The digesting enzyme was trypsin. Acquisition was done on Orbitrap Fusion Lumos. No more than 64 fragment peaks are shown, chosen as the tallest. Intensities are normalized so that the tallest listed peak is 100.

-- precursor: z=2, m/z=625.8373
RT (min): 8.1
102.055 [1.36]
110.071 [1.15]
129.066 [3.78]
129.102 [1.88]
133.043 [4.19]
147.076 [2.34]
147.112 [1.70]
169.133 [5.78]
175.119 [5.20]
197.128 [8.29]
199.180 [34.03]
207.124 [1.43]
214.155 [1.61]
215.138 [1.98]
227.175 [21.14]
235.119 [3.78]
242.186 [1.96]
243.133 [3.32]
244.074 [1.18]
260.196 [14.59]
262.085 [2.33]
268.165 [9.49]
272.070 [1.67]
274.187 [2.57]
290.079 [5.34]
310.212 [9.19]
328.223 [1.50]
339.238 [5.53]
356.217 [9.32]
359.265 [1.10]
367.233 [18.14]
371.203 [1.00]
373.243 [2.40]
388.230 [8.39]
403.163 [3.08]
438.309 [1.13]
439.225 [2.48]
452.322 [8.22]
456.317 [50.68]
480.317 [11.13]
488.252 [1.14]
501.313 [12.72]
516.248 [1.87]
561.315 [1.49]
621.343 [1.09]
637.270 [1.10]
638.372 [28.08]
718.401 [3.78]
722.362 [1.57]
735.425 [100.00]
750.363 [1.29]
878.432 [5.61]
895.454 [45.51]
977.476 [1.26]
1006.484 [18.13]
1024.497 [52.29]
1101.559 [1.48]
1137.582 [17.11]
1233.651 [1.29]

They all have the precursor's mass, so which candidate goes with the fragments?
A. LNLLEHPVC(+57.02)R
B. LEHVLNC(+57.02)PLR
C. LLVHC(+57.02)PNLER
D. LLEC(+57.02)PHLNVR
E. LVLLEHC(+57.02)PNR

The peptide is LLEC(+57.02)PHLNVR (D). For the b and y ions, the match counts are 2 for A, 3 for B, 4 for C, 14 for D and 2 for E.

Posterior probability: 0.99
Annotated peaks:
175.119	y1
274.187	y2
388.230	y3
501.313	y4
638.372	y5
735.425	y6
895.454	y7
1024.497	y8
1137.582	y9
227.175	b2
356.217	b3
516.248	b4
750.363	b6
977.476	b8
371.203	y3-NH3
621.343	y5-NH3
718.401	y6-NH3
878.432	y7-NH3
1006.484	y8-H2O
199.180	a2
328.223	a3
488.252	a4
722.362	a6
207.124	PH-CO internal
215.138	LE-CO internal
235.119	PH internal
243.133	LE internal
262.085	EC(+57.02)-CO internal
272.070	EC(+57.02)-H2O internal
290.079	EC(+57.02) internal
403.163	LEC(+57.02) internal
561.315	PHLNV internal
102.055	imm. E
110.071	imm. H
133.043	imm. C(cam)